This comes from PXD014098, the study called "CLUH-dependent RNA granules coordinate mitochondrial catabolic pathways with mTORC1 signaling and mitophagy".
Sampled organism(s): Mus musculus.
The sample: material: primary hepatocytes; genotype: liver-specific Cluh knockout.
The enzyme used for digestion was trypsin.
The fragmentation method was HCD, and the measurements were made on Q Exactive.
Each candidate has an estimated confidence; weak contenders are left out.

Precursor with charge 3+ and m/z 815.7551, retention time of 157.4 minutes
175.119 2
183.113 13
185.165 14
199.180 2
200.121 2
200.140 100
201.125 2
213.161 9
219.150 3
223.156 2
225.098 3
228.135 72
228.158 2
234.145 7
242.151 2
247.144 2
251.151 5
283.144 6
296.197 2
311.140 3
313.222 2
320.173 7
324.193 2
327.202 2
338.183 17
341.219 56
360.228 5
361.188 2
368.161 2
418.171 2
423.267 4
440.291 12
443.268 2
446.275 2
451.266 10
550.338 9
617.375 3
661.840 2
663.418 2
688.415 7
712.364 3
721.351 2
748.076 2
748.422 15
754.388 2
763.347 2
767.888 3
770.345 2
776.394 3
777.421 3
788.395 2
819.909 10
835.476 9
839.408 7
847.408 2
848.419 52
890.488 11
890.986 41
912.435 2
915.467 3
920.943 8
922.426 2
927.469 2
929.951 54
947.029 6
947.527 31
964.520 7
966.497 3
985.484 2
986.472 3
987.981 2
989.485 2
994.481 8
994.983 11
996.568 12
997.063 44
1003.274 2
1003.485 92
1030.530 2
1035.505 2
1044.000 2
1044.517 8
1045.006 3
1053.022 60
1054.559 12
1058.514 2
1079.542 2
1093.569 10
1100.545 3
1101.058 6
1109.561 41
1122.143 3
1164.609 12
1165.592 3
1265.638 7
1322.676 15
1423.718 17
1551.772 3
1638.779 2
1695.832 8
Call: NIIVFYGSQTGTAEEFANRLSK (confident)
Elemental formula: C109H169N29O35; Mass error: +4.0 ppm; Share of listed intensity explained: 71%; Protein: NADPH--cytochrome P450 reductase (Por, P37040); Location: 79-100; Species: Mus musculus; Order taken from the database: N1-I2, N18-L20, S21-K22
Peak annotations: 200.140 is a2 | 1003.485 is y18^2 | 228.135 is b2 | 1053.022 is y19^2 | 341.219 is b3 | 929.951 is y17^2 | 848.419 is y16^2 | 1109.561 is y20^2 | 1423.718 is y13 | 1322.676 is y12 | 185.165 is internal IV-CO | 183.113 is internal LS-H2O | 1164.609 is y10 | 440.291 is b4 | 994.983 is y18-NH3^2 | 1093.569 is y9 | 819.909 is y15^2 | 213.161 is internal IV | 835.476 is y7 | 920.943 is y17-H2O^2 | 1695.832 is y16 | 994.481 is y18-H2O^2 | 1044.517 is y19-NH3^2 | 839.408 is y16-H2O^2 | 234.145 is y2 | 1265.638 is y11 | 964.520 is y8 | 688.415 is y6 | 283.144 is internal FY-CO | 1101.058 is y20-NH3^2 | 360.228 is internal IVF | 1551.772 is y14 | 712.364 is y13^2 | 617.375 is y5 | 311.140 is internal FY | 776.394 is y14^2 | 219.150 is internal VF-CO | 313.222 is a3 | 324.193 is b3-NH3 | 661.840 is y12^2 | 368.161 is internal FYG | 247.144 is internal VF | 201.125 is internal LS